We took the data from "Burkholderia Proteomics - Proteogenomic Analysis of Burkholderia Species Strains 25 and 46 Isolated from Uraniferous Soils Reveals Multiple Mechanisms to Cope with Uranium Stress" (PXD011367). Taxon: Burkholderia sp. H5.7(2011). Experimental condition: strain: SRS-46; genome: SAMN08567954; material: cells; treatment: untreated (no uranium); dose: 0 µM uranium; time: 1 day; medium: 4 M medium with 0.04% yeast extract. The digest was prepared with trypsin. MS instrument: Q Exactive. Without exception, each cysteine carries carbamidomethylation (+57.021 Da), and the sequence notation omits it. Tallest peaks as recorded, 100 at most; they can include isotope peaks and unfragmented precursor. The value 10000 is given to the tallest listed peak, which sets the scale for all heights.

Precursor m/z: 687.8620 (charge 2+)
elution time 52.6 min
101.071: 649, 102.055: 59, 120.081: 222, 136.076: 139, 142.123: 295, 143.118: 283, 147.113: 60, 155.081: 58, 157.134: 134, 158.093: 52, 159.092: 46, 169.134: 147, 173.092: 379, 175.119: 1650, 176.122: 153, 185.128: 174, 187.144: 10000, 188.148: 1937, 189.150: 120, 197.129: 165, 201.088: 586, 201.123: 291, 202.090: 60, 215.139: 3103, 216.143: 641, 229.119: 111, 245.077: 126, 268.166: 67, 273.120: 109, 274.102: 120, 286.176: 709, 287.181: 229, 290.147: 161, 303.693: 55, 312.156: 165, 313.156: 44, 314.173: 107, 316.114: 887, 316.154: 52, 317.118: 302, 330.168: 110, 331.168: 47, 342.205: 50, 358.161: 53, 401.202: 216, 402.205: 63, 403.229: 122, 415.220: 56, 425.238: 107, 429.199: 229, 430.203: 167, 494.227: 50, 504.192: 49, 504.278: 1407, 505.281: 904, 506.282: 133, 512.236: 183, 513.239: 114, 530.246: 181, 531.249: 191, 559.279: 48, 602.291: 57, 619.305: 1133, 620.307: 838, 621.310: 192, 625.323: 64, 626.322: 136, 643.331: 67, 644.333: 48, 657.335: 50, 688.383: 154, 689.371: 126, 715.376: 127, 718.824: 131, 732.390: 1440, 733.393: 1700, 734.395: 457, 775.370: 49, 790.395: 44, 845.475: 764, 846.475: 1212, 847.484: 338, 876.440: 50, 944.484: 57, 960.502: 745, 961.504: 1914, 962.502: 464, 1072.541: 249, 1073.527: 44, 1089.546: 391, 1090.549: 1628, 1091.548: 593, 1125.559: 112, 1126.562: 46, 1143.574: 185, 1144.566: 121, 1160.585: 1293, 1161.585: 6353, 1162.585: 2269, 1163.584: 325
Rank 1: TIAEDILDTLDR
Posterior probability: 99%
Formula: C58H99N15O23; Monoisotopic mass: 1373.7038 Da; Explained intensity: 60%; Bonds covered: 10 of 11; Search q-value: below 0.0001
Identified fragments: a2 at 187.14, b2 at 215.14, a2 iso1 at 188.15, y1 at 175.12, y6 at 732.39, y4 at 504.28, y10 at 1160.59, y5 at 619.31, y4 iso1 at 505.28, AED internal at 316.11, y5 iso1 at 620.31, y7 at 845.48, y8 at 960.50, b3 at 286.18, b2 iso1 at 216.14, AE internal at 201.09, y9 at 1089.55, AE-CO internal at 173.09, AED internal iso1 at 317.12, DI-CO internal at 201.12, b3 iso1 at 287.18, IAED internal at 429.20, y5 iso2 at 621.31, b5-H2O at 512.24, b5 at 530.25, IA internal at 185.13, b2-H2O at 197.13, LDT-H2O internal at 312.16, y2 at 290.15, y1 iso1 at 176.12, IA-CO internal at 157.13, y4 iso2 at 506.28, ED internal at 245.08, y3 at 403.23, a2 iso2 at 189.15, b5-H2O iso1 at 513.24, DI internal at 229.12, LDT internal at 330.17, y2-NH3 at 273.12, IAE internal at 314.17, b3-H2O at 268.17, b6 at 643.33, b6-H2O at 625.32, AE internal iso1 at 202.09, imm E at 102.06, b4 at 415.22, EDI internal at 358.16, y1-NH3 at 158.09, DIL internal at 342.21, b6 iso1 at 644.33, LDT-H2O internal iso1 at 313.16